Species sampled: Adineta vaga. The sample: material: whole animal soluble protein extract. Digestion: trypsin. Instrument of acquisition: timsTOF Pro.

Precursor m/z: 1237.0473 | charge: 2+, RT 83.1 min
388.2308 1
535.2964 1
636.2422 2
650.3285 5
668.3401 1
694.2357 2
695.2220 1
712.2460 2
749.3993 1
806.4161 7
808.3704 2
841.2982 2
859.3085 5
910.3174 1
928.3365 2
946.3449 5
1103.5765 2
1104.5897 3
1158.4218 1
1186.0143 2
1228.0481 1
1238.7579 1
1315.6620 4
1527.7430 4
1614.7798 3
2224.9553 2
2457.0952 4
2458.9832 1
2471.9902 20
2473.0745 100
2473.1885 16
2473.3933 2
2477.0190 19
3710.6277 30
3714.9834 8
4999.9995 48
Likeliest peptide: TFC[+57.0215]DGMFSPDPDPTVGVDFNVR (confidence 0.99)
Modified residues: carbamidomethylation on C3 | Molecular formula: C108H157N27O36S2 | Calculated monoisotopic mass: 2472.0726 Da | Precursor mass error: +3.0 ppm | Matched intensity: 48% | Cleavages seen: 11 of 21 | Stretches of unproven order: T1-F2, C3-M6, P9-D10, P11-D12, P13-V15, N20-R22
Peak labels:
| m/z | ion |
|---|---|
| 388.2308 | y3 |
| 535.2964 | y4 |
| 650.3285 | y5 |
| 694.2357 | b6-H2O |
| 712.2460 | b6 |
| 749.3993 | y6 |
| 806.4161 | y7 |
| 841.2982 | b7-H2O |
| 859.3085 | b7 |
| 928.3365 | b8-H2O |
| 946.3449 | b8 |
| 1103.5765 | y10 |
| 1158.4218 | b10 |
| 1228.0481 | prec-H2O++ |
| 1315.6620 | y12 |
| 1527.7430 | y14 |
| 1614.7798 | y15 |
| 2224.9553 | y20 |
| 2473.0745 | prec |